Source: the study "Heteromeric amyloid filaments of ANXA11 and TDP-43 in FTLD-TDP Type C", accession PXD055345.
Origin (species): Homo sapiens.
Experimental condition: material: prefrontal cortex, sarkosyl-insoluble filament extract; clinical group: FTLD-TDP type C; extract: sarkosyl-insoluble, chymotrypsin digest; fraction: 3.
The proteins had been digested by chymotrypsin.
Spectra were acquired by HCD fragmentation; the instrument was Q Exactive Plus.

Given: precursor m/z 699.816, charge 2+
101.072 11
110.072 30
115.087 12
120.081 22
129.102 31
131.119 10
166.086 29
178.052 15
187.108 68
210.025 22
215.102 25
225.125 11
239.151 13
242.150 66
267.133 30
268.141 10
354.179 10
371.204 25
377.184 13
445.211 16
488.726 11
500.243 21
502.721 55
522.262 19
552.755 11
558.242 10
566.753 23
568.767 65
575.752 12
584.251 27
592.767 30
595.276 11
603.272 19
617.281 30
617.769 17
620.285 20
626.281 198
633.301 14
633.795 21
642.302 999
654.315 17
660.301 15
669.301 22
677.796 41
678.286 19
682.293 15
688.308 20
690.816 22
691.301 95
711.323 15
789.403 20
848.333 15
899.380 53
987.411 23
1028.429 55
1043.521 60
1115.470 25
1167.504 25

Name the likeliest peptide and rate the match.
DVREGMC(+57.02)RQTF, confident

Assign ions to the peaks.
immonium Q 101.07 | immonium F 120.08 | y1 166.09 | a2 187.11 | b2 215.10 | y2 267.13 | b3-NH3 354.18 | b3 371.20 | y3-H2O 377.18 | b4 500.24 | b8 2+ 502.72 | b9-NH3 2+ 558.24 | b9 2+ 566.75 | y9-NH3 2+ 584.25 | y9 2+ 592.77 | b10 2+ 617.28 | y10-H2O 2+ 633.30 | y10-NH3 2+ 633.80 | y10 2+ 642.30 | b6 688.31 | parent-H2O 2+ 690.82 | parent-NH3 2+ 691.30 | y5 711.32 | b7 848.33 | y7 899.38 | b8-NH3 987.41 | y8 1028.43 | b9-NH3 1115.47 | y9-NH3 1167.50

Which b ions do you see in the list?
b2, b3, b4, b6, b7, b8, b9 and b10.

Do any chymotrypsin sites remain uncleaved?
The peptide contains none.

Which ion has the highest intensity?
m/z 642.302, ion y10 2+, the last 10 residues (VREGMCRQTF), charge 2+.